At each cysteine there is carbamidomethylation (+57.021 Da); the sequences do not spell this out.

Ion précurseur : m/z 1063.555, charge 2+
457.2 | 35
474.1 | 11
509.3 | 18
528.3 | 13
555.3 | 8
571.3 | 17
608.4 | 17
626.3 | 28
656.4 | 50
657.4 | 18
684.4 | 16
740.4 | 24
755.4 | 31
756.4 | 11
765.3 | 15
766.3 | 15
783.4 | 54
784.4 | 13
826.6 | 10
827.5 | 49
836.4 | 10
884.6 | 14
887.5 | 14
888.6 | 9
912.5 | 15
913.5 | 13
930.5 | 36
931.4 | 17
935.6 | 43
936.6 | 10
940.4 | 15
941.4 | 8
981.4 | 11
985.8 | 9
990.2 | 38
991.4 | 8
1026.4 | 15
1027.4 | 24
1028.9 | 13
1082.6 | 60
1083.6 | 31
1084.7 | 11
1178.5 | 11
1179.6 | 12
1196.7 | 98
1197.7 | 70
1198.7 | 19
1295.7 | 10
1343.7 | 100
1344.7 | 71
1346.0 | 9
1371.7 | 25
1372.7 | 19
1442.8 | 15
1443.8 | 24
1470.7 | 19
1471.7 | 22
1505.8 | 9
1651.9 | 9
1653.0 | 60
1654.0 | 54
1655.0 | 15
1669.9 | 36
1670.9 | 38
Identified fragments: 528.3 [y5], 656.4 [y6 +K], 884.6 [y8 +EV], 1082.6 [y10 +PT], 1196.7 [y11 +N], 1343.7 [y12 +F], 1442.8 [y13 +V], 1653.0 [y15 +PL], 474.1 [b4], 571.3 [b5 +P], 684.4 [b6 +L], 783.4 [b7 +V], 930.5 [b8 +F], 1371.7 [b12], 1470.7 [b13 +V], 1669.9 [b15 +KA], 990.2 [b18^2 +PLV], 1179.6 [y11-NH3], 765.3 [b7-H2O], 912.5 [b8-H2O], 1026.4 [b9-H2O], 1027.4 [b9-NH3], 1651.9 [b15-H2O], 457.2 [y4 or b4-NH3], 755.4 [y7 or a7], 657.4 [y6 13C], 784.4 [b7 13C], 931.4 [b8 13C], 1083.6 [y10 13C], 1197.7 [y11 13C], 1344.7 [y12 13C], 1372.7 [b12 13C], 1471.7 [b13 13C], 1654.0 [y15 13C], 1670.9 [b15 13C]
Suggested sequence: SEQEPLVFNPTEVKAPLVE (confidence 0.99)
Modifications: none | Intensity explained: 72% | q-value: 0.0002 | Source protein: Calnexin homolog (cal1, P36581) | Organism: Schizosaccharomyces pombe | Order not shown by the fragments: S1-E4, P10-T11, P16-V18

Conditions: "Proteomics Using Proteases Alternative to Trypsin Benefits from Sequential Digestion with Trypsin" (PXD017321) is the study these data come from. The specimen is from Schizosaccharomyces pombe OY26. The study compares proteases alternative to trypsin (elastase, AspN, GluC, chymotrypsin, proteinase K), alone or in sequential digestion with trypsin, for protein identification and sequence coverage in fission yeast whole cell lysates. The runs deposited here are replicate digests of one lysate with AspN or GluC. Experimental condition: strain: oy26; material: whole cell lysate; extract: in-gel digest with GluC. Proteins were digested with Glu-C. Precursors were fragmented using CID; instrument: LTQ Orbitrap Elite. Fragment masses are of low resolution, good to about 0.5 m/z.